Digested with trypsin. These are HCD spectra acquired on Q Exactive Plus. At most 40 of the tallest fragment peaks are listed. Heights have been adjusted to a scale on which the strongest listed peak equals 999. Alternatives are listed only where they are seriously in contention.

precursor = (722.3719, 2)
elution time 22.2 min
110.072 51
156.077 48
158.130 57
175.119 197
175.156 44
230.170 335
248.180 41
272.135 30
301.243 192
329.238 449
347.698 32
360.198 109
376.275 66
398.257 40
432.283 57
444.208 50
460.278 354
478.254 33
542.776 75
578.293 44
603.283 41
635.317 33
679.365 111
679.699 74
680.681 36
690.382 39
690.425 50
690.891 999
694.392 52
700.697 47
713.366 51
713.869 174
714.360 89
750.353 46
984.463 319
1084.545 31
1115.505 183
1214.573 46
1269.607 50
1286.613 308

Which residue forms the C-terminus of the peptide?
R, that is, arginine.

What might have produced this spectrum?
(+229.16)-VMPHFNEANR
Certainty: 0.99

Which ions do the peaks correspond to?
imm H at 110.07, y1 at 175.12, intact tag at 230.17, y2-NH3 at 272.14, a1 at 301.24, b1 at 329.24, y3 at 360.20, a2 at 432.28, y7^2+ at 444.21, b2 at 460.28, b6^2+ at 478.25, b7^2+ at 542.78, b8^2+ at 578.29, y5 at 603.28, b9^2+ at 635.32, b4 at 694.39, prec-H2O^2+ at 713.37, y6 at 750.35, y8 at 984.46, b7 at 1084.55, y9 at 1115.51